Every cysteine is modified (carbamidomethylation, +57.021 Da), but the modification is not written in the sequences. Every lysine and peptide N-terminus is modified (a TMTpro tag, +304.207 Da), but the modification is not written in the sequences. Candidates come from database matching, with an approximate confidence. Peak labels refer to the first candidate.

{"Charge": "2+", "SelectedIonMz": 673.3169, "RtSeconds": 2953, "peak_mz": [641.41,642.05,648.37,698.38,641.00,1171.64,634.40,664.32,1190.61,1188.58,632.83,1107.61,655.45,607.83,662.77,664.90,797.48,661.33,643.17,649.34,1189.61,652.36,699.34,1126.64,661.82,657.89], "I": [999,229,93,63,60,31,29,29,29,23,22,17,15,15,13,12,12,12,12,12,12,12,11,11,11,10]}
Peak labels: 648.37 (y(5)); 698.38 (b(3) +M[Oxidation]MD); 1171.64 (b(7)); 664.32 (p-H2O²⁺); 649.34 (y(5) iso1); 699.34 (b(3) iso1)
Possible sequences:
  M[Oxidation]MDVMQDR [30%]
  MM[Oxidation]DVMQDR [15%]
The fragments leave the site open.

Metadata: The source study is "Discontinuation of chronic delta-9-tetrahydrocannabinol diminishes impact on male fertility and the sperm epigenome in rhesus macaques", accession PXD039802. The sample material stems from Macaca mulatta. The sample: run type: fraction series; material: seminal fluid; mixed conditions: pre-THC, moderate THC, heavy THC and post-discontinuation samples plus pooled reference. Digestion protease: trypsin. Source instrument: Orbitrap Fusion. The fragment scans are low resolution (about ±0.5 m/z).